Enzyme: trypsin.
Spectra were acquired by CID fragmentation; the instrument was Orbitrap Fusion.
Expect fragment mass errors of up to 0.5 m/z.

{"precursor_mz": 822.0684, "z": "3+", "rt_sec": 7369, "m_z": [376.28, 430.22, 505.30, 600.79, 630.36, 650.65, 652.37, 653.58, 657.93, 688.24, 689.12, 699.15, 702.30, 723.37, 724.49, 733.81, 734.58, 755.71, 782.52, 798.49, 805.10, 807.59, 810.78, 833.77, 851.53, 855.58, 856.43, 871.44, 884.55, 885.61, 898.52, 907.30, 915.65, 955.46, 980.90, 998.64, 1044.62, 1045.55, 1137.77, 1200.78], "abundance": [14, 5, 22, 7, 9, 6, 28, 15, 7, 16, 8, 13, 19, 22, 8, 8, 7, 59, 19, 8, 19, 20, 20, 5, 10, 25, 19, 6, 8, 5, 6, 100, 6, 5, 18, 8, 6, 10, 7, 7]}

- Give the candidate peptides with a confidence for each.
  [TMT6plex]-SISLSDC[Carbamidomethyl]QDC[Carbamidomethyl]AFQAFEK[TMT6plex]
ID confidence: confident

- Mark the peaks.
  376.28 [y1+]; 430.22 [b2+]; 505.30 [y2+]; 630.36 [b4+]; 652.37 [y3+]; 723.37 [y4+]; 724.49 [y4+ 13C]; 733.81 [b11++]; 798.49 [b12-H2O++]; 807.59 [b12++]; 851.53 [y5+]; 871.44 [b13++]; 907.30 [b14++]; 980.90 [b15++]; 998.64 [y6+]

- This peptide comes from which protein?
  Adenylyl cyclase-associated protein (PAPYR_7821, A0ABQ8UH99), residues 51 to 67.